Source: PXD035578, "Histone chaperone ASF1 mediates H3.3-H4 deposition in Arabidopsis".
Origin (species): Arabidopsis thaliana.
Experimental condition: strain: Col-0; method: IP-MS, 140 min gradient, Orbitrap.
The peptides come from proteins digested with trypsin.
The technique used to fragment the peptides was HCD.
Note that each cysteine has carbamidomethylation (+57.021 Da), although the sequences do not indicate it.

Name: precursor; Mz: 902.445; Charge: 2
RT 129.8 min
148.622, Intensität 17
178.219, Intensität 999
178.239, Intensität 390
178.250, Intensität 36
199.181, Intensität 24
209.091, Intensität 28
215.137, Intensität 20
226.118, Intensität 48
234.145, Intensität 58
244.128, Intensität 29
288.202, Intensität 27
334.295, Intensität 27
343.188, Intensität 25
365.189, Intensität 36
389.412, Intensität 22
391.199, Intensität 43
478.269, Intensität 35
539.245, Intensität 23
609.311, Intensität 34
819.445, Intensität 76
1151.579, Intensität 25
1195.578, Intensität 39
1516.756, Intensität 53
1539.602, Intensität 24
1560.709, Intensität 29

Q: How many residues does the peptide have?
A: It contains 15 residues.

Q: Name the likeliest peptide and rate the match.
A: {"DKFDFGQFPIMLMSK": "99%"}

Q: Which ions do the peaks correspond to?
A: {"b2-H2O": 226.118, "y2": 234.145, "b2": 244.128, "y3": 365.189, "b3": 391.199, "y4": 478.269, "y5": 609.311, "y7": 819.445, "y10": 1151.579, "b10": 1195.578}

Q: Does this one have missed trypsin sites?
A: 1, after K2.

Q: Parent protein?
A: DNA-directed RNA polymerase I subunit 2 (NRPA2, F4I366), residues 117 to 131; the same sequence is also encoded elsewhere (other genes: 1).